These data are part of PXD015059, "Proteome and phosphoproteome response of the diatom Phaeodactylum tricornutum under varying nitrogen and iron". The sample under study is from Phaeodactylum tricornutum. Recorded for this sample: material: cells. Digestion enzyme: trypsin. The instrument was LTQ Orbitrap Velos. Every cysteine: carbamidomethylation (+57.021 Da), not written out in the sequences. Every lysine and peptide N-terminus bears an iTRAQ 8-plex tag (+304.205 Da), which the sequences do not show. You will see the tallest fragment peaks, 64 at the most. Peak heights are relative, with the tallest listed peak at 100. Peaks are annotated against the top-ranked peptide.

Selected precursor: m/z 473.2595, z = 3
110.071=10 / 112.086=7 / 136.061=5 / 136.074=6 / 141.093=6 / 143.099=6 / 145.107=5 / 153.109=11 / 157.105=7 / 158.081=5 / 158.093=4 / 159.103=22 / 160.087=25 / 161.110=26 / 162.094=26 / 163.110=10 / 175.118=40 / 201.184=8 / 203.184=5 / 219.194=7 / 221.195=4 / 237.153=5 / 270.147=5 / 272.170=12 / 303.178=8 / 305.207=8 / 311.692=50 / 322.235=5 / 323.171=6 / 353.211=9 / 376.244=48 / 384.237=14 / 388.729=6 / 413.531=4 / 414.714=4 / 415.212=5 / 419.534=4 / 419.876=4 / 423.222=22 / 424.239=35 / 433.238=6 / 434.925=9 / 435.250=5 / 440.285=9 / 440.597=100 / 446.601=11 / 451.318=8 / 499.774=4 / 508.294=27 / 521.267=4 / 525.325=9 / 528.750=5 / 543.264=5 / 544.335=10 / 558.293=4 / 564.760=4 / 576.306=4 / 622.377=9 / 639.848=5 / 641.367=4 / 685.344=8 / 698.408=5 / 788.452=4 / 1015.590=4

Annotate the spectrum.
175.118 y1 +R; 272.170 y2 +P; 525.325 y4 +PR; 622.377 y5 +P; 311.692 y5++; 376.244 b1 +A; 544.335 b3 +PA; 158.093 y1-NH3; 508.294 y4-NH3; 303.178 y5-NH3++; 353.211 y6-H3PO4++; 388.729 y7-H3PO4++; 424.239 y8-H3PO4++; 698.408 b5-H3PO4; 440.597 parent-H3PO4+++; 112.086 imm. R-NH3

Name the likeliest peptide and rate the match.
APAAT(ph)PPRPR (very high)

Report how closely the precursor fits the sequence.
theoretical_mz=473.2588; error=+1.5 ppm.

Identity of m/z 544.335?
At m/z 544.335 the ion is b3, which denotes the first 3 residues (APA), charge 1+.

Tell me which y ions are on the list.
y1, y2, y4 and y5.